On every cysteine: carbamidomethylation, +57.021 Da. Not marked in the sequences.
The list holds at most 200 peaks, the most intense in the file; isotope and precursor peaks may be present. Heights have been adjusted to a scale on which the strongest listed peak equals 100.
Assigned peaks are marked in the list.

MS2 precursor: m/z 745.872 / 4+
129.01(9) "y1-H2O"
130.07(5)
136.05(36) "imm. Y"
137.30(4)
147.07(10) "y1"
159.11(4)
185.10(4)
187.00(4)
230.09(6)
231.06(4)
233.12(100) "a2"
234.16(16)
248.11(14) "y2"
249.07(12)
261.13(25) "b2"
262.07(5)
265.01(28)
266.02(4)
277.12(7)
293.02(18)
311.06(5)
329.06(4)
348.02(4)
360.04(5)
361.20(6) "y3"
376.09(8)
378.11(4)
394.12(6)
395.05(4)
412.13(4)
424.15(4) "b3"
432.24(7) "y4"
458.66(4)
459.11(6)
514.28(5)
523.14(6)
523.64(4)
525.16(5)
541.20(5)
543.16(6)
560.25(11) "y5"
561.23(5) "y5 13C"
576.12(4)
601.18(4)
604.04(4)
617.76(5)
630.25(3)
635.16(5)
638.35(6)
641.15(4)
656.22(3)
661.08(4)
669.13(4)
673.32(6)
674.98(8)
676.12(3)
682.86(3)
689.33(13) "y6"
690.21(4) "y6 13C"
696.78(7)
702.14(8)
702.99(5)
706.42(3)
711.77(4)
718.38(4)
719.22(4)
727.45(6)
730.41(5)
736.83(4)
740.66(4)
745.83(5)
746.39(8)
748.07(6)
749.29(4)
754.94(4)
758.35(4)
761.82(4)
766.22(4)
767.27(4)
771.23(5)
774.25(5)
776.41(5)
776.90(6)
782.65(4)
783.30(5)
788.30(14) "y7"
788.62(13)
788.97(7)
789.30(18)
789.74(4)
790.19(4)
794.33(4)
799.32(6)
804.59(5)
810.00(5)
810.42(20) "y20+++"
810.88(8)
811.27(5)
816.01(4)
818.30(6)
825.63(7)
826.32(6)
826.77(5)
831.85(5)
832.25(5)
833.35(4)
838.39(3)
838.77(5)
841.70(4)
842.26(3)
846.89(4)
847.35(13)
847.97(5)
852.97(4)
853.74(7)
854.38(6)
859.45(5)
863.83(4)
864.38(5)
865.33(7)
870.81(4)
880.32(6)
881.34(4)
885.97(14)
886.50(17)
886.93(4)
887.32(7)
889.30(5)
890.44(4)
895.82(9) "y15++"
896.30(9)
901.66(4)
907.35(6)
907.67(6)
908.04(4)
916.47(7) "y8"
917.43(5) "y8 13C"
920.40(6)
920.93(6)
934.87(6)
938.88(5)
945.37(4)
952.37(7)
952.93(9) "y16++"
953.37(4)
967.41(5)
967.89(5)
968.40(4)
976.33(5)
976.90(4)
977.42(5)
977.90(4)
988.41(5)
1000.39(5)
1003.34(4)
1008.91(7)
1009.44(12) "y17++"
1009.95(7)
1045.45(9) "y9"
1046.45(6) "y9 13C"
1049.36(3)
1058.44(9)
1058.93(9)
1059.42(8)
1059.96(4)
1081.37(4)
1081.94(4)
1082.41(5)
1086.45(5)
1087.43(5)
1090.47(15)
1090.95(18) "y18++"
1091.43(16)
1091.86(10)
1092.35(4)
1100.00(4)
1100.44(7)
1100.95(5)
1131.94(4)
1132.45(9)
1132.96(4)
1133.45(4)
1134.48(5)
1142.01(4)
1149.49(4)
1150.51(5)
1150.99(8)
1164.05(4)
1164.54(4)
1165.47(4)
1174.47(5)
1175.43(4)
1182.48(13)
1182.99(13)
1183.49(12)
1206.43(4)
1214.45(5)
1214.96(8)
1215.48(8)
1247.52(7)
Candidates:
- FIYETM[Oxidation]YILRPDM[Oxidation]TEEKVEQAITK | 0.99
Calculated monoisotopic mass: 2979.4609 Da
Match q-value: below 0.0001
From protein: Small ribosomal subunit protein bS6 (rpsF, Q10XV0)
Protein positions: 4-27
Protein's organism: Trichodesmium erythraeum
Observed mass: 2979.459 Da

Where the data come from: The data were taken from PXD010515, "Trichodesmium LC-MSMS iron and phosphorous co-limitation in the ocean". The origin of the sample is Trichodesmium erythraeum IMS101. Conditions of this sample: strain: IMS101. Peptides were produced with trypsin as the protease. Analysis was carried out on Orbitrap Fusion. Fragment tolerance: 0.5 m/z.